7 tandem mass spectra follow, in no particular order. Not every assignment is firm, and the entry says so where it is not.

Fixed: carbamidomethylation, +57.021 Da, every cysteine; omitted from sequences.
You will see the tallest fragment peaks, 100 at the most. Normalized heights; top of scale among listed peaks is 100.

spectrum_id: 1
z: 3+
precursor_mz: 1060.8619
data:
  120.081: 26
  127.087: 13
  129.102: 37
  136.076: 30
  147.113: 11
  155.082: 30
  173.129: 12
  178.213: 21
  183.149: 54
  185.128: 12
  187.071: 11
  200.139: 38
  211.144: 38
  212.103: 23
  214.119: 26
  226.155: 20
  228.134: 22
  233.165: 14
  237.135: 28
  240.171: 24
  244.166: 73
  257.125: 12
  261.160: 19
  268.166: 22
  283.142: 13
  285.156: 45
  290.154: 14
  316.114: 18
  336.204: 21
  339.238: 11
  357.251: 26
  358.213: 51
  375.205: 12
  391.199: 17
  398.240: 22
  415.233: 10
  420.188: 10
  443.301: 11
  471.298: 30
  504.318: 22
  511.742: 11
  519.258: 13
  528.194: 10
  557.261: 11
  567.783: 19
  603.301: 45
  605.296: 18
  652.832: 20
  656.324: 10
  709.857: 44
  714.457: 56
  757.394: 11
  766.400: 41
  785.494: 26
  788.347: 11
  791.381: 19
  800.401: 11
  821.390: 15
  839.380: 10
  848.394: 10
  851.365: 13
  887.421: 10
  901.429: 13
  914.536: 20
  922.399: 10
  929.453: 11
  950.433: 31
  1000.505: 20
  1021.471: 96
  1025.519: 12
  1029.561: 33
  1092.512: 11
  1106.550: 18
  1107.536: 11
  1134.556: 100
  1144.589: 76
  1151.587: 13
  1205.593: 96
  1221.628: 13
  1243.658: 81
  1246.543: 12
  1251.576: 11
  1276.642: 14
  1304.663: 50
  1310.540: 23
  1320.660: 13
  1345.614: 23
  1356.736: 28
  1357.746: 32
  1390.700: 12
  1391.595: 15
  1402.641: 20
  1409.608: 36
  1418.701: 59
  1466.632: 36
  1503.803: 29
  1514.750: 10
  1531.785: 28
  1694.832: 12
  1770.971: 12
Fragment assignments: y_1 +K at 147.113 | y_2 +P at 244.166 | y_3 +L at 357.251 | y_4 +F at 504.318 | y_6 +PI at 714.457 | y_7 +A at 785.494 | y_8 +E at 914.536 | y_9 +D at 1029.561 | y_10 +D at 1144.589 | y_11 +V at 1243.658 | y_12 +L at 1356.736 | y_13 +F at 1503.803 | y_16 +GPI at 1770.971 | b_3 +KM(+15.99)V at 375.205 | b_5 +TE at 605.296 | b_6 +W at 791.381 | b_7 +G at 848.394 | b_11 at 1310.540 | b_12 +V at 1409.608 | b_13 +G at 1466.632 | y_1-H2O at 129.102 | y_2-H2O at 226.155 | y_3-H2O at 339.238 | b_11-CH4SO at 1246.543 | b_12-CH4SO at 1345.614 | b_12-H2O at 1391.595 | b_13-CH4SO at 1402.641 | internal GPI at 268.166 | internal GEE at 316.114 | internal PIF at 358.213 | internal GPIF at 415.233 | internal PIFL at 471.298 | F immonium at 120.081 | y_12 isotope at 1357.746
Matches: {"KM(+15.99)VTEWGM(+15.99)GEEVGPIFLVDDEAPIFLPK selected as M+1": "95%"}
PTMs: oxidation on M2 and oxidation on M8
Chemical formula: C146H223N31O44S2
Calculated mass: 3178.5607 Da
Bond coverage: 19 of 27
Observed mass: 3179.564 Da (M+1 peak)
Order taken from the database: K1-V3, T4-E5, M8-E11, P14-I15, P23-I24

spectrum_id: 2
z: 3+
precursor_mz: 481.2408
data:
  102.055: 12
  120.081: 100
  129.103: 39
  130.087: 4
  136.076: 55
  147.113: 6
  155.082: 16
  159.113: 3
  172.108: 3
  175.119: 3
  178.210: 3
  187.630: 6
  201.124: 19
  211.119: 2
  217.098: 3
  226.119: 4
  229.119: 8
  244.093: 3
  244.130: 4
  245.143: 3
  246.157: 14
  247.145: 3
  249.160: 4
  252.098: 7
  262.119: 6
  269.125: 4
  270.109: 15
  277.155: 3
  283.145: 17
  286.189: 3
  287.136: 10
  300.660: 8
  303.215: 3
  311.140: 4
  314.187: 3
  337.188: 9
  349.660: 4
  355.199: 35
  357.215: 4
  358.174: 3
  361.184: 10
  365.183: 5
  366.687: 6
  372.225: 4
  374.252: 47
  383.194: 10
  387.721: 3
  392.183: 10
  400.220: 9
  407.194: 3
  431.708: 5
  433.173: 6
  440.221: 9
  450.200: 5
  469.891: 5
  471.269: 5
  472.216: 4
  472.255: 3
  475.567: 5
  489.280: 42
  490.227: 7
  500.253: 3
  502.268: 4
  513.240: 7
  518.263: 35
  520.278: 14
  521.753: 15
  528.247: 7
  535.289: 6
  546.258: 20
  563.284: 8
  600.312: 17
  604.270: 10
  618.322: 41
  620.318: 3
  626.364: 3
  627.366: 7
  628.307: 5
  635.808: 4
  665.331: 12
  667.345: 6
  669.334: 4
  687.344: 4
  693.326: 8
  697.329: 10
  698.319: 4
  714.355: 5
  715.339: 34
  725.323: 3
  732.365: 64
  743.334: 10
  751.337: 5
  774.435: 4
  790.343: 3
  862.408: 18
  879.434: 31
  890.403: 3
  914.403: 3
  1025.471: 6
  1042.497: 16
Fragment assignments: none made
Matches: unidentified
Observed mass: 1440.701 Da

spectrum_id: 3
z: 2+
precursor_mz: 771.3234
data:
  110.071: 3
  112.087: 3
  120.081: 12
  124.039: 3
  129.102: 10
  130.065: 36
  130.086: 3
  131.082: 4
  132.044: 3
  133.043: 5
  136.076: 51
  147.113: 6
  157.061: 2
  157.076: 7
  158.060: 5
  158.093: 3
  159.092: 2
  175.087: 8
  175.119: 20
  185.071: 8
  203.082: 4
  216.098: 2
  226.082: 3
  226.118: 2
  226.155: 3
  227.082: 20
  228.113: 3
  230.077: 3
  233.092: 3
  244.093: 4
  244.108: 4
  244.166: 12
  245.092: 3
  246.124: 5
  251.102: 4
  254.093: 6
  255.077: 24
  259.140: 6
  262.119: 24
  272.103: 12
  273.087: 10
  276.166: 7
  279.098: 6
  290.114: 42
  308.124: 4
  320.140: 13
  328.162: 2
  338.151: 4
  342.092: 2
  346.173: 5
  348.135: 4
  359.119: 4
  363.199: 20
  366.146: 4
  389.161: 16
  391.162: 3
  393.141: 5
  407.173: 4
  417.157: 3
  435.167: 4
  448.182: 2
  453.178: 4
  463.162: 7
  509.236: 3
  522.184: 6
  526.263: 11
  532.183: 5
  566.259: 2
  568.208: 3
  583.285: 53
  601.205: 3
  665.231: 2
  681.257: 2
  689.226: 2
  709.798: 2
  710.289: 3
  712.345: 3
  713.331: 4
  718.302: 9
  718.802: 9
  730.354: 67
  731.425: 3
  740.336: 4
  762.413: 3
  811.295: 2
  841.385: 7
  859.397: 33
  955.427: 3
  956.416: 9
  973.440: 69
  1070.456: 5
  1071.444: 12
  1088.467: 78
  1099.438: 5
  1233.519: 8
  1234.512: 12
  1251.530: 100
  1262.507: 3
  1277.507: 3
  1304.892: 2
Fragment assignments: y_1 +R at 175.119 | y_2 +T at 276.166 | y_3 +S at 363.199 | y_4 +Y at 526.263 | y_5 +G at 583.285 | y_6 +F at 730.354 | y_7 +E at 859.397 | y_8 +N at 973.440 | y_9 +D at 1088.467 | y_10 +Y at 1251.530 | b_2 +SW(+15.99) at 290.114 | b_3 +Y at 453.178 | b_4 +D at 568.208 | b_6 +NE at 811.295 | y_1-NH3 at 158.093 | y_2-NH3 at 259.140 | y_3-NH3 at 346.173 | y_4-NH3 at 509.236 | y_5-NH3 at 566.259 | y_6-H2O at 712.345 | y_6-NH3 at 713.331 | y_7-H2O at 841.385 | y_8-H2O at 955.427 | y_8-NH3 at 956.416 | y_9-H2O at 1070.456 | y_9-NH3 at 1071.444 | y_10-H2O at 1233.519 | y_10-NH3 at 1234.512 | y_11-H2O++ at 718.302 | b_2-H2O at 272.103 | b_3-H2O at 435.167 | a_2 at 262.119 | internal NE-CO at 216.098 | internal NE-H2O at 226.082 | internal DN at 230.077 | internal YS-H2O at 233.092 | internal NE at 244.093 | internal YS at 251.102 | internal YD at 279.098 | internal GYS at 308.124 | internal W(+15.99)Y-CO at 338.151 | internal DNE at 359.119 | internal W(+15.99)Y at 366.146 | internal NEF at 391.162 | internal YDN at 393.141 | internal NEFG at 448.182 | internal YDNE at 522.184 | R-NH3 immonium at 112.087 | F immonium at 120.081 | Y immonium at 136.076 | W immonium at 159.092 | y_11-H2O++ isotope at 718.802
Matches: {"SW(+15.99)YDNEFGYSTR selected as M+1": "99%"}
PTMs: oxidation on W2
Chemical formula: C69H89N17O24
Calculated mass: 1539.6266 Da
Bond coverage: 10 of 11
Observed mass: 1540.632 Da (M+1 peak)
Order taken from the database: S1-W2

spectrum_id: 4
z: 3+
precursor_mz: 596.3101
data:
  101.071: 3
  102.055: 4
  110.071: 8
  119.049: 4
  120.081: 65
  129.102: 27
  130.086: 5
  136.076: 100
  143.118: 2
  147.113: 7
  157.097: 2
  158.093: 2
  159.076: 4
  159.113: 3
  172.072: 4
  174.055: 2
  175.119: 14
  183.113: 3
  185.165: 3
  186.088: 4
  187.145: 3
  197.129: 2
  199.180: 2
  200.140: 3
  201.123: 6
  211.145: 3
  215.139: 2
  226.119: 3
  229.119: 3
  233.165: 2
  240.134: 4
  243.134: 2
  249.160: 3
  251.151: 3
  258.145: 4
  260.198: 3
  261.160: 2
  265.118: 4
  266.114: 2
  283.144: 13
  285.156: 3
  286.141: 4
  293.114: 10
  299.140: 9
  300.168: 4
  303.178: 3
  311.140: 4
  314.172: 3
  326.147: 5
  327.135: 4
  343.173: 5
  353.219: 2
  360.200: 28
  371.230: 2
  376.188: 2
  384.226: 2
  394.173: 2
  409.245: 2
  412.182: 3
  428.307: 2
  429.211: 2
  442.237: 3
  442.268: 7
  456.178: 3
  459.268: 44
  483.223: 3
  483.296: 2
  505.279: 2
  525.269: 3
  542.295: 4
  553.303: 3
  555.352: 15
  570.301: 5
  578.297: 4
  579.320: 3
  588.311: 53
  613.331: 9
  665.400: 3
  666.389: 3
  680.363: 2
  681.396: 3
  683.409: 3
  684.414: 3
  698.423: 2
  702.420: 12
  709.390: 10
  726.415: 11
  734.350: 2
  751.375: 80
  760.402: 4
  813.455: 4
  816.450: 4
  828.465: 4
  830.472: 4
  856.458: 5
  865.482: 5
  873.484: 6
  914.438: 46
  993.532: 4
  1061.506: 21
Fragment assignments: y_1 +R at 175.119 | y_2 +Q at 303.178 | y_3 +G at 360.200 | y_4 +V at 459.268 | y_5 +E at 588.311 | y_6 +Y at 751.375 | y_6++ at 376.188 | y_7 +Y at 914.438 | y_8 +F at 1061.506 | y_1-NH3 at 158.093 | y_3-NH3 at 343.173 | y_4-NH3 at 442.237 | y_5-H2O at 570.301 | y_6-NH3 at 734.350 | internal VG-CO at 129.102 | internal VG at 157.097 | internal GQ at 186.088 | internal EV-CO at 201.123 | internal EL-CO at 215.139 | internal EV at 229.119 | internal IF-CO at 233.165 | internal KE-H2O at 240.134 | internal EL at 243.134 | internal KE at 258.145 | internal IF at 261.160 | internal YE-CO at 265.118 | internal FY-CO at 283.144 | internal VGQ at 285.156 | internal EVG at 286.141 | internal YE at 293.114 | internal YY-CO at 299.140 | internal FY at 311.140 | internal ELA at 314.172 | internal YY at 327.135 | internal KEL-H2O at 353.219 | internal KEL at 371.230 | internal KELA at 442.268 | internal YYE at 456.178 | Q immonium at 101.071 | E immonium at 102.055 | F immonium at 120.081 | Y immonium at 136.076
Matches: {"(+42.01)-Q(+0.98)KELAIFYYEVGQR": "90%"}
PTMs: acetylation on the N-terminus and deamidation on Q1
Chemical formula: C83H123N19O25
Calculated mass: 1785.8938 Da
Bond coverage: 8 of 13
Observed mass: 1785.908 Da
Order taken from the database: Q1-I6

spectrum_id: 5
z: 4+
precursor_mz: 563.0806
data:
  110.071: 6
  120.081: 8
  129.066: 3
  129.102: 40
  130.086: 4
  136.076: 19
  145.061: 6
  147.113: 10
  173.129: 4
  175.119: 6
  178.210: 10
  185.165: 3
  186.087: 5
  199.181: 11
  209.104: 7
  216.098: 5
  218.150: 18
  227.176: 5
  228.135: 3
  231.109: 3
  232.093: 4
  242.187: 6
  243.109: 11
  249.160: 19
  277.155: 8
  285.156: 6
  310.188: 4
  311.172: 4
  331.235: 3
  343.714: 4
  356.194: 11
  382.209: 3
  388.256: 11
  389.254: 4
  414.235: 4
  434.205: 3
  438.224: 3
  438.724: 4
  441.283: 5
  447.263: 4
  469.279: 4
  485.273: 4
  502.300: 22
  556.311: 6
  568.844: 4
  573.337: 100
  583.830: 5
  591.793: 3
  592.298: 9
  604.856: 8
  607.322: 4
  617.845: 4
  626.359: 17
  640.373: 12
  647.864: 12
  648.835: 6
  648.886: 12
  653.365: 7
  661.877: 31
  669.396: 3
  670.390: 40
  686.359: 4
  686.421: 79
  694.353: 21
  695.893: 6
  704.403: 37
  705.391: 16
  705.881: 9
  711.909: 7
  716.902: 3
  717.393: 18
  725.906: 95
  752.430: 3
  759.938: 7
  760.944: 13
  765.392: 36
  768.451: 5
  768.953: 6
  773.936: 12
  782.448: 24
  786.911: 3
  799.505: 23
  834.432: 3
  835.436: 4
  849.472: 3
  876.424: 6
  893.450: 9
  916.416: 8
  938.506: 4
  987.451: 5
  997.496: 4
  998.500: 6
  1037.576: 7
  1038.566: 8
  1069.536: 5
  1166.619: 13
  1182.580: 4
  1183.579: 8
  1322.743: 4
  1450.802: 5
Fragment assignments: none made
Matches: not identified
Observed mass: 2248.293 Da

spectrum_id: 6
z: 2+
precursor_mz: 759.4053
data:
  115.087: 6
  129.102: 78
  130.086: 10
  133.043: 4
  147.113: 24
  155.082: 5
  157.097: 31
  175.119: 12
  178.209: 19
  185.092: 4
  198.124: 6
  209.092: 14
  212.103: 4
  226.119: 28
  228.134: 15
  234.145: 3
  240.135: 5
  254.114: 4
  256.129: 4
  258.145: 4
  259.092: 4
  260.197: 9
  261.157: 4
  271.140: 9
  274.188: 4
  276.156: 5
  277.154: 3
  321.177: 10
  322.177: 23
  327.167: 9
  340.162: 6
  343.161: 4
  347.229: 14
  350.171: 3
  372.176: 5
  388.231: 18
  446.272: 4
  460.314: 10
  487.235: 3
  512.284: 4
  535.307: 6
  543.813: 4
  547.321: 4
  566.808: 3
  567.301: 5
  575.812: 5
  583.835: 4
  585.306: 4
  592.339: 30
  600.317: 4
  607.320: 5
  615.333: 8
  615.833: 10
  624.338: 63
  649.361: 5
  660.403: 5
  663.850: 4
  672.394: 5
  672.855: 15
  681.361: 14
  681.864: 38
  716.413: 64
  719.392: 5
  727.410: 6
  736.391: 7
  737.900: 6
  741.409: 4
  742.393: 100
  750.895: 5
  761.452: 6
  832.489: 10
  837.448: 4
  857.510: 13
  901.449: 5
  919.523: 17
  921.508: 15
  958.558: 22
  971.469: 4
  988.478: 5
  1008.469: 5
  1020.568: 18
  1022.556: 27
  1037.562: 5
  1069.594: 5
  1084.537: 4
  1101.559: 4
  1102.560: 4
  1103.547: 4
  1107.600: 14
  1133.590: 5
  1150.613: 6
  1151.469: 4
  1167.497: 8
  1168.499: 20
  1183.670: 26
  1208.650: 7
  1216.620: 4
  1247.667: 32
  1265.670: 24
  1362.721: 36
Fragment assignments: y_1 +K at 147.113 | y_2 +L at 260.197 | y_3 +S at 347.229 | y_4 +L at 460.314 | y_6 +M(+15.99)E at 736.391 | y_8 +GK at 921.508 | y_9 +T at 1022.556 | y_10 +Q at 1150.613 | y_10++ at 575.812 | y_11 +P at 1247.667 | y_11++ at 624.338 | y_12++ +N at 681.361 | y_1-H2O at 129.102 | y_1-NH3 at 130.086 | y_6-CH4SO at 672.394 | y_8-CH4SO at 857.510 | y_9-CH4SO at 958.558 | y_10-NH3 at 1133.590 | y_10-CH4SO++ at 543.813 | y_10-H2O++ at 566.808 | y_10-NH3++ at 567.301 | y_11-CH4SO at 1183.670 | y_11-CH4SO++ at 592.339 | y_11-H2O++ at 615.333 | y_12-CH4SO++ at 649.361 | b_3-NH3 at 350.171 | internal PQT at 327.167 | internal NPQ at 340.162 | internal PQTGK at 512.284 | y_11-H2O++ isotope at 615.833 | y_12++ isotope at 681.864
Matches: {"(+42.01)-INPQTGKM(+15.99)ELSLK selected as M+1": "85%"}
PTMs: acetylation on the N-terminus and oxidation on M8
Chemical formula: C65H113N17O22S
Calculated mass: 1515.7967 Da
Bond coverage: 10 of 12
Observed mass: 1516.796 Da (M+1 peak)
Order taken from the database: G6-K7, M8-E9

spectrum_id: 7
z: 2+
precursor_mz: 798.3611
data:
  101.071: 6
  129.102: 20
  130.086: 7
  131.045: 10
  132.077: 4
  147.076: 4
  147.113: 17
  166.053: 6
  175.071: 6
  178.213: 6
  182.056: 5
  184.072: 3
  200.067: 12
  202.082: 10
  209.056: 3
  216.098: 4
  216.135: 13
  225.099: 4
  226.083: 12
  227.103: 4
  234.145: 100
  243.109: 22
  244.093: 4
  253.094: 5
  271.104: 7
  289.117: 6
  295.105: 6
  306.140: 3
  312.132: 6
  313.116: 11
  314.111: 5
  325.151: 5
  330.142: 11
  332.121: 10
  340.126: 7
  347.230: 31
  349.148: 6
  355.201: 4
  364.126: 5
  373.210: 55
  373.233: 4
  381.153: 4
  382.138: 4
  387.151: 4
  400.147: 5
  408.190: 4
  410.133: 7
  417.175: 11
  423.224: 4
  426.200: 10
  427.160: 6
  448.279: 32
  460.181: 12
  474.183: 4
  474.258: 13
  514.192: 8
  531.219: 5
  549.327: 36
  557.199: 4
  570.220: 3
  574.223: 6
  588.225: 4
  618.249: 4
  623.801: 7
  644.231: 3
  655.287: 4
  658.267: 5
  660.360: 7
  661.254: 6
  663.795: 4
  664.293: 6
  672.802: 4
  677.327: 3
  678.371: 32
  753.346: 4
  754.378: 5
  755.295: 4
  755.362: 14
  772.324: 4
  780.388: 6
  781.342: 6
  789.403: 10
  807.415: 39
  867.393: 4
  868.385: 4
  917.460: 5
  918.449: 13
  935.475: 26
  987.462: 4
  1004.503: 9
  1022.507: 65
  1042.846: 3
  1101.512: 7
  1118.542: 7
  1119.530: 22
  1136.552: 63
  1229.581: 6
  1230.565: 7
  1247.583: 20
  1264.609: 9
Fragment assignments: y_1 +K at 147.113 | y_2 +S at 234.145 | y_3 +I at 347.230 | y_4 +T at 448.279 | y_5 +T at 549.327 | y_6 +E at 678.371 | y_7 +E at 807.415 | y_8 +Q at 935.475 | y_9 +S at 1022.507 | y_10 +N at 1136.552 | y_11 +Q at 1264.609 | b_6 at 661.254 | y_1-H2O at 129.102 | y_1-NH3 at 130.086 | y_2-H2O at 216.135 | y_6-H2O at 660.360 | y_7-H2O at 789.403 | y_8-H2O at 917.460 | y_8-NH3 at 918.449 | y_9-H2O at 1004.503 | y_10-H2O at 1118.542 | y_10-NH3 at 1119.530 | y_11-NH3 at 1247.583 | y_11-H2O++ at 623.801 | internal NS-H2O at 184.072 | internal NS at 202.082 | internal SQ at 216.098 | internal QN at 243.109 | internal N(+0.98)Q at 244.093 | internal QNS-H2O at 312.132 | internal QNS at 330.142 | internal QEE at 387.151 | internal SQEE at 474.183 | Q immonium at 101.071
Matches: {"(+42.01)-SSN(+0.98)QNSQEETTISK": "90%"}
PTMs: acetylation on the N-terminus and deamidation on N3
Chemical formula: C62H102N18O31
Calculated mass: 1594.6958 Da
Bond coverage: 11 of 13
Observed mass: 1594.708 Da
Order taken from the database: S1-N3

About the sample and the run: Sampled organism(s): Borreliella burgdorferi. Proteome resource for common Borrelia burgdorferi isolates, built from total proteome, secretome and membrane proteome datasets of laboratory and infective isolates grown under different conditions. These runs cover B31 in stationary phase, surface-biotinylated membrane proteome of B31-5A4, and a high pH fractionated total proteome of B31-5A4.